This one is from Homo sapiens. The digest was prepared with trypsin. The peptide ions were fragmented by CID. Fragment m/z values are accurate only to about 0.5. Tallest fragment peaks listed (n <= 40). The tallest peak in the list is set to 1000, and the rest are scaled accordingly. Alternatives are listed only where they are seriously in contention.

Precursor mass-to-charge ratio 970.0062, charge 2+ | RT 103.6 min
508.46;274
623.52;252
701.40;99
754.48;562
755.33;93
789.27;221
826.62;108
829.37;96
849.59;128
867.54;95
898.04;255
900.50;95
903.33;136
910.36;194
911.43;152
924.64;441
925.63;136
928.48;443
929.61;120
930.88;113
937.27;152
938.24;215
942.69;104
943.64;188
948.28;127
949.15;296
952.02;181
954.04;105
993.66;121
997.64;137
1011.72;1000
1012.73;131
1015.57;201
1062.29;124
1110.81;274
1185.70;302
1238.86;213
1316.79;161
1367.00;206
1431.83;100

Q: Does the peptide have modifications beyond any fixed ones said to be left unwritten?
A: Yes. To report: a TMTpro tag on K15.

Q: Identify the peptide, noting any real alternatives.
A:
* ASEWVQQVSGLMDGK[+304.2071]: 99%

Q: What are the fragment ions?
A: 508.46 y2; 623.52 y3; 701.40 b6; 754.48 y4; 755.33 y4 isotope; 826.62 y12^2+; 829.37 b7; 849.59 y5-H2O; 867.54 y5; 924.64 y6; 925.63 y6 isotope; 928.48 b8; 929.61 b8 isotope; 993.66 y7-H2O; 997.64 b9-H2O; 1011.72 y7; 1012.73 y7 isotope; 1015.57 b9; 1110.81 y8; 1185.70 b11; 1238.86 y9; 1316.79 b12; 1367.00 y10; 1431.83 b13

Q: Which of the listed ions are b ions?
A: b6, b7, b8, b9, b11, b12 and b13.